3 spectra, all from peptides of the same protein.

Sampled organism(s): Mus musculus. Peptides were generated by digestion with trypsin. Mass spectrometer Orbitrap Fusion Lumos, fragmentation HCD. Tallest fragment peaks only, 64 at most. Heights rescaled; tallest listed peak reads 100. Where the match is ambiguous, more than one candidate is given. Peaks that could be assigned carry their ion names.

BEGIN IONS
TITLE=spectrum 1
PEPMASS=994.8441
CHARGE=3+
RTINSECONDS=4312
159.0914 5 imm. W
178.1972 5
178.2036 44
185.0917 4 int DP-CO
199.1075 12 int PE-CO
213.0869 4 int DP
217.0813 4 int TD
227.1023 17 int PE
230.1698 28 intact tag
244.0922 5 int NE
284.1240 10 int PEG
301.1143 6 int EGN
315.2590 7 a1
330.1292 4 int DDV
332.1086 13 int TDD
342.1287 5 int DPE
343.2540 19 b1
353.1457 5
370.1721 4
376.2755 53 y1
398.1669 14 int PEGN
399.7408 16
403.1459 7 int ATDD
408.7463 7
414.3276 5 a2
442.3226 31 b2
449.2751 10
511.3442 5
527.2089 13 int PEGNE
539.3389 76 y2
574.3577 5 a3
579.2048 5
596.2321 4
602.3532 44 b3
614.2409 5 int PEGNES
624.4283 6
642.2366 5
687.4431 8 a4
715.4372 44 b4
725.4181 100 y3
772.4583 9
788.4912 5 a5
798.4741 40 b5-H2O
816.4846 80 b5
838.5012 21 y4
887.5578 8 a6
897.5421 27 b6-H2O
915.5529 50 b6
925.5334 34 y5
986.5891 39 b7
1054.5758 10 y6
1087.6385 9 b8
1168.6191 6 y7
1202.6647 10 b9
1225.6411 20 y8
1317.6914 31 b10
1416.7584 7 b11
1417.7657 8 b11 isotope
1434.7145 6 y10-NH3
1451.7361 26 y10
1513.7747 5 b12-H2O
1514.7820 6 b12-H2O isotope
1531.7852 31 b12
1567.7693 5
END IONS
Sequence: [TMT6plex]-LVC[Carbamidomethyl]LTVATDDVDPEGNESIWYK[TMT6plex] (99%)

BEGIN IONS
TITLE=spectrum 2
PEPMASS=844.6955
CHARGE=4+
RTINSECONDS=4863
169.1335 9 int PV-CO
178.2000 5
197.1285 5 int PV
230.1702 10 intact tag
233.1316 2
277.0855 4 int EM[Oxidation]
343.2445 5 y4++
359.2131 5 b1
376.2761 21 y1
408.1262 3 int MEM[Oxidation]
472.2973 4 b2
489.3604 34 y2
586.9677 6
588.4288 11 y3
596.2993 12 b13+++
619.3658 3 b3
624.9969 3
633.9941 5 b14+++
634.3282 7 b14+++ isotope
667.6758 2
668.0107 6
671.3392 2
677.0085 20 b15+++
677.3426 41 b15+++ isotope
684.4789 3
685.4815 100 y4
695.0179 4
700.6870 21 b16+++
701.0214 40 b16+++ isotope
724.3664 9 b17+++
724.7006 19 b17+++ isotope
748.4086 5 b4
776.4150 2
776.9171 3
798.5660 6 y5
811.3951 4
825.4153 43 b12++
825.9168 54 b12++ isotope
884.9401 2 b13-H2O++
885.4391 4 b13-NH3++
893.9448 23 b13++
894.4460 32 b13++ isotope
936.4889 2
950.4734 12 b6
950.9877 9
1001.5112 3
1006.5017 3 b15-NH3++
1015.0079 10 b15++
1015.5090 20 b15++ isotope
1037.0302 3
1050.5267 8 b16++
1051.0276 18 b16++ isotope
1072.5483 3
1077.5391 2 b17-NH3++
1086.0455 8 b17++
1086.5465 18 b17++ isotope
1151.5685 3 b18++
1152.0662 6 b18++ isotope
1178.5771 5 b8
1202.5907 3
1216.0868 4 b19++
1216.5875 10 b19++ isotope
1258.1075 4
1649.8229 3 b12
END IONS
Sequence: [TMT6plex]-ELFESDLDRISDHLEAAMEM[Oxidation]IPVLK[TMT6plex] (95%)

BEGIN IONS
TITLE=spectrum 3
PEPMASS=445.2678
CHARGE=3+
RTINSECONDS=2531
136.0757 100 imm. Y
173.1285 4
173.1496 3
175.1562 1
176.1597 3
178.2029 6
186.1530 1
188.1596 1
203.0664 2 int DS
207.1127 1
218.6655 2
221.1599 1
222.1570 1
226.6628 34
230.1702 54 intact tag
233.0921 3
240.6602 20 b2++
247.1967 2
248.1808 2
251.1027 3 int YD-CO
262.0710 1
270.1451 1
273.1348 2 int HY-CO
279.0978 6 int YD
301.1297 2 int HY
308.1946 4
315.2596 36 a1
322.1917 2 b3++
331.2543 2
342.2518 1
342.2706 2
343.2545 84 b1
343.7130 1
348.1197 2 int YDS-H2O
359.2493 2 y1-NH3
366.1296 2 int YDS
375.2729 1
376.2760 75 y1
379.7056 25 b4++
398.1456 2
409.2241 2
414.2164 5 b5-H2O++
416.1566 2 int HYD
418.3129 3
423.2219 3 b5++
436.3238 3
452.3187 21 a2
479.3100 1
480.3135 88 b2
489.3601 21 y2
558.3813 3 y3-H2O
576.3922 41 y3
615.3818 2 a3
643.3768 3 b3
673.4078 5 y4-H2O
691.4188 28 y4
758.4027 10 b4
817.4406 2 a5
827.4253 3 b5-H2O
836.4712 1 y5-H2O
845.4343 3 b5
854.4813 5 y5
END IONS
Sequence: [TMT6plex]-IHYDSIK[TMT6plex] (99%)

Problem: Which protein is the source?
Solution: Dimethylglycine dehydrogenase, mitochondrial (Dmgdh, Q9DBT9).

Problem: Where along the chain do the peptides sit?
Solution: IHYDSIK (101-107), ELFESDLDRISDHLEAAMEMIPVLK (329-353), LVCLTVATDDVDPEGNESIWYK (765-786).

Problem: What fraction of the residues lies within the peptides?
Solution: The protein has 869 residues and they cover 54 of them (6%).